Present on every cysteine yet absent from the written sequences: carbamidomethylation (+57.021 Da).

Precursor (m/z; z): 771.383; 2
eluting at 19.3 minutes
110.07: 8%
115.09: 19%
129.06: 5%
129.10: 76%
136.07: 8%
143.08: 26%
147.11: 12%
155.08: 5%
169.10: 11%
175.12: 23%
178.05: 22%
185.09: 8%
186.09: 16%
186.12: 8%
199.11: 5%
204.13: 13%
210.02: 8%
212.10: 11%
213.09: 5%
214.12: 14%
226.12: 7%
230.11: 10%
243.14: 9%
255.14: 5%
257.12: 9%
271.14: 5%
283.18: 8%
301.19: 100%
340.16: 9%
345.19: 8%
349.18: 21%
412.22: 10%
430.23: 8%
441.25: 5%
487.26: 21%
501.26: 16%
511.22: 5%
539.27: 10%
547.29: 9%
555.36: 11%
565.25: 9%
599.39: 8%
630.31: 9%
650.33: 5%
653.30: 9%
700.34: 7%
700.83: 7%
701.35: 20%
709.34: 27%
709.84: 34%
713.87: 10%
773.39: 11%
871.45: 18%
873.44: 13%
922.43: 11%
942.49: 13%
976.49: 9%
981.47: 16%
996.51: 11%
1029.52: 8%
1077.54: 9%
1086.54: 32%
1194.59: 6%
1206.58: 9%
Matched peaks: 115.09 [a2]; 129.10 [y1-H2O]; 143.08 [b2]; 147.11 [y1]; 186.09 [int(AGG)]; 186.12 [a3]; 204.13 [y2]; 214.12 [b3]; 243.14 [a4]; 257.12 [int(AAGG)]; 271.14 [b4]; 283.18 [y3-H2O]; 301.19 [y3]; 412.22 [y4-H2O]; 430.23 [y4]; 501.26 [y5]; 630.31 [y6]; 653.30 [b9-H2O]; 700.34 [y16^2]; 701.35 [y7]; 871.45 [y9]; 942.49 [y10]; 1029.52 [y11]; 1086.54 [y12]
Ranking:
1) AAAGGQGSAVAAEAEPGK: 99%
Modifications: none
Molecular formula: C63H104N20O25
Calculated monoisotopic mass: 1540.7481 Da
Matched intensity: 52%
Backbone bonds with an ion: 14 of 17
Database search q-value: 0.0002
Source protein: Egl nine homolog 1 (EGLN1, Q9GZT9)
Protein positions: 129-146
Taxon: Homo sapiens
Residues whose order the peaks leave open: G5-Q6, V10-A11

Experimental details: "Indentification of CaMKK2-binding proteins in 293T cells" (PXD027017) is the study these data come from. This sample is of Homo sapiens origin. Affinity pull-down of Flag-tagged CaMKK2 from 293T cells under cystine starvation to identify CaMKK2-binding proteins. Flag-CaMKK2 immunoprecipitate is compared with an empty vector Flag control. Sample details: strain: HEK293T; material: cells; genotype: Flag empty vector; treatment: pull-down control (Flag empty vector); extract: anti-Flag immunoprecipitate. Digestion protease: trypsin. Note that the data were acquired on Q Exactive with HCD fragmentation.